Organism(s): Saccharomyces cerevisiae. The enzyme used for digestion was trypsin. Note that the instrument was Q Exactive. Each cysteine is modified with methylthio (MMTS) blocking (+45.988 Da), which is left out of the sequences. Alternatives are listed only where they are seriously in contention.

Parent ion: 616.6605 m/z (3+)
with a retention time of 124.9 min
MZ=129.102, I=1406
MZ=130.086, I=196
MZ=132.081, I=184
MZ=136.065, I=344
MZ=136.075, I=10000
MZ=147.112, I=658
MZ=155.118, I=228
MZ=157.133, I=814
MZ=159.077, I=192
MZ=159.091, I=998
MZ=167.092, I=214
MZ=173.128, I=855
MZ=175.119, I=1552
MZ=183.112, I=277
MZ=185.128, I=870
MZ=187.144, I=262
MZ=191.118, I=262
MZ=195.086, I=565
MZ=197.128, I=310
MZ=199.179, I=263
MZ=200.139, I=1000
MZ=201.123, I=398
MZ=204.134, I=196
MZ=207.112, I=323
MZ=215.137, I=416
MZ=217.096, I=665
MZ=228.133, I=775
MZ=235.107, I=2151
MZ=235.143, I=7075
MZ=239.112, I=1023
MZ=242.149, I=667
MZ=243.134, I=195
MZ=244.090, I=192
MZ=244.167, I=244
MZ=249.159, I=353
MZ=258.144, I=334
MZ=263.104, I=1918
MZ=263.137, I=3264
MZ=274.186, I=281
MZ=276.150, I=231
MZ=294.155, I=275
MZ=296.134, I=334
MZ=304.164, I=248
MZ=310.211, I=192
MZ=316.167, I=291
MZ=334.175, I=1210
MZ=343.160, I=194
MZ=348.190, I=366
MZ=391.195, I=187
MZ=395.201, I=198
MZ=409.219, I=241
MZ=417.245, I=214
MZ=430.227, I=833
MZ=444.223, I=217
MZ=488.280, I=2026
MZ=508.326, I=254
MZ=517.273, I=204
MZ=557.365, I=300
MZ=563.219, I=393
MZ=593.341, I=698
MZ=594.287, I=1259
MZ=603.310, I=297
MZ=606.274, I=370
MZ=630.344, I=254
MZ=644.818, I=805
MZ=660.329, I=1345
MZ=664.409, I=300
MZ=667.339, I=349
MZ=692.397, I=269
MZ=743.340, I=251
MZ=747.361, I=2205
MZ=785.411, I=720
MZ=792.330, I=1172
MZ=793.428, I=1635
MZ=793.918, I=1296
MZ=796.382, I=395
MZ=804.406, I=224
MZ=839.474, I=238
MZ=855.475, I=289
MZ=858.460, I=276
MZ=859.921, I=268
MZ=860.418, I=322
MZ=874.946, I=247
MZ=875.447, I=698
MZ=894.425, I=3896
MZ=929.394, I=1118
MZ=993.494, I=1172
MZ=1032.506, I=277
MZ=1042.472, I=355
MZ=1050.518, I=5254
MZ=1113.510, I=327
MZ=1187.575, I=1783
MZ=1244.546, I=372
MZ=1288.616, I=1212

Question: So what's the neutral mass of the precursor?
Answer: (m/z − 1.00728) × 3 = 1846.960 Da.

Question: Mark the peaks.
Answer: {"y1+ +R": 175.119, "y2+ +E": 304.164, "y3+ +L": 417.245, "y4+ +A": 488.280, "y5+ +D": 603.310, "y6+ +G": 660.329, "y7+ +S": 747.361, "y8+ +F": 894.425, "y9+ +V": 993.494, "y10+ +G": 1050.518, "y11+ +H": 1187.575, "y11++": 594.287, "y12+ +T": 1288.616, "y12++": 644.818, "y15++ +ALI": 793.428, "y16++ +Y": 874.946, "b2+ +VY": 263.137, "b3+ +A": 334.175, "b8+": 855.475, "y10-H2O+": 1032.506, "b3-H2O+": 316.167, "a2+": 235.143, "int AL-CO": 157.133, "int HG-CO": 167.092, "int AL": 185.128, "int IT-CO": 187.144, "int HG": 195.086, "int IT-H2O": 197.128, "int YA-CO": 207.112, "int IT": 215.137, "int YA": 235.107, "int TH": 239.112, "int LE": 243.134, "int GDA": 244.090, "int HGV": 294.155, "int THG": 296.134, "int YAL": 348.190, "int GVFS": 391.195, "int THGV": 395.201, "int ITHG": 409.219, "Imm-Y": 136.075}

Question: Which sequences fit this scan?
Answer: VYALITHGVFSGDALER (very high)

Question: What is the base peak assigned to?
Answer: Ion Imm-Y is the peak at m/z 136.075: the immonium ion of tyrosine.

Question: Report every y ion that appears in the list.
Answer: y1, y2, y3, y4, y5, y6, y7, y8, y9, y10, y11, y12, y15 and y16.

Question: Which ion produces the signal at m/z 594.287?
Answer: That's y11++ at m/z 594.287, in other words the last 11 residues (HGVFSGDALER), charge 2+.